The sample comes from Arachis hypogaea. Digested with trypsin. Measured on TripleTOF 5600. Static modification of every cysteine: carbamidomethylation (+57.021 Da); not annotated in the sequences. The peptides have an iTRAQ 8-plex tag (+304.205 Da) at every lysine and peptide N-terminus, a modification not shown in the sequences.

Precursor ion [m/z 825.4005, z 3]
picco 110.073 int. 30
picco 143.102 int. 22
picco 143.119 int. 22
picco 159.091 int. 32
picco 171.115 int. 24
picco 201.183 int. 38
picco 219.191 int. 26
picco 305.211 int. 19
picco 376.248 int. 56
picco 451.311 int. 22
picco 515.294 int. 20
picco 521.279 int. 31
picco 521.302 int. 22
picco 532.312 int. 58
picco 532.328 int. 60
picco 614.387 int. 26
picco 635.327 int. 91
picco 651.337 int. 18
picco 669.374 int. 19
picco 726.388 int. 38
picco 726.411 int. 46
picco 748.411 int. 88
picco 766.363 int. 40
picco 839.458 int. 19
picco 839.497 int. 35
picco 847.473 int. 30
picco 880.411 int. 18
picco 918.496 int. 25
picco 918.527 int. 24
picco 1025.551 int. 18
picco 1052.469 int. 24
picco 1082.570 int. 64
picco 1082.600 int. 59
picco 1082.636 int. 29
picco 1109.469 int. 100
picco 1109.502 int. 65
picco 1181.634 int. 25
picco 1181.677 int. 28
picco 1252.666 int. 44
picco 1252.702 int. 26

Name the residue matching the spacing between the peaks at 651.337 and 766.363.
It works out to 115.026, which fits aspartate (D) (residue mass 115.027).

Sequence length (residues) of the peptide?
Length: 21 residues.

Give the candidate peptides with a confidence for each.
AGSMDNGDGIAVGWLGHPIFR
How sure: 99%
Also possible: n/a

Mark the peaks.
imm H 110.073
int(GI-CO) 143.119
imm W 159.091
int(GI) 171.115
whole tag 305.211
b1 376.248
y4-NH3 515.294
y4 532.328
b4 651.337
y5 669.374
y6 726.411
b5 766.363
y7 839.497
b6 880.411
y8 1025.551
b8 1052.469
y9 1082.600
b9 1109.469
y10 1181.677
y11 1252.702

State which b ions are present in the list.
b1, b4, b5, b6, b8 and b9.

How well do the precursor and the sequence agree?
Since the calculated m/z is 825.4232, the error works out to -27.6 ppm.

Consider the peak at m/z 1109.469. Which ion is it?
Assignment for m/z 1109.469: b9, i.e. the first 9 residues (AGSMDNGDG), charge 1+.